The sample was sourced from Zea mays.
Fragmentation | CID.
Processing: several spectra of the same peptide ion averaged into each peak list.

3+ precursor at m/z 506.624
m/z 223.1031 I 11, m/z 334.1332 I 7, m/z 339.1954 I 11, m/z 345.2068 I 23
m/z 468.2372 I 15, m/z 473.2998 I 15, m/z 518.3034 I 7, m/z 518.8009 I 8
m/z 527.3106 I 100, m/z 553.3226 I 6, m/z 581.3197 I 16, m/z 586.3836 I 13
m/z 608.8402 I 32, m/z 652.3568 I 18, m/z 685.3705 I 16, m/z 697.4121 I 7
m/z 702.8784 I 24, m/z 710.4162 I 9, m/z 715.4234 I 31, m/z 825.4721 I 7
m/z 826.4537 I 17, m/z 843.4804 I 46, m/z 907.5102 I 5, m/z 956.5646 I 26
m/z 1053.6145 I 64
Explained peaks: [(345.2068, "y3 +PTK"), (473.2998, "y4 +K"), (586.3836, "y5 +L"), (715.4234, "y6 +E"), (843.4804, "y7 +Q"), (956.5646, "y8 +L"), (1053.6145, "y9 +P"), (527.3106, "y9++"), (608.8402, "y10++ +Y"), (652.3568, "y11++ +S"), (702.8784, "y12++ +T"), (697.4121, "y6-H2O"), (825.4721, "y7-H2O"), (826.4537, "y7-NH3"), (518.3034, "y9-H2O++"), (518.8009, "y9-NH3++"), (339.1954, "int. PLQ"), (468.2372, "int. PLQE"), (581.3197, "int. PLQEL")]
Rank 1: ITSYPLQELKPTK
Probability: 99%
Calculated monoisotopic mass: 1516.8501 Da | Explained intensity: 90% | Bonds covered: 10 of 12 | Residues whose order the peaks leave open: P11-K13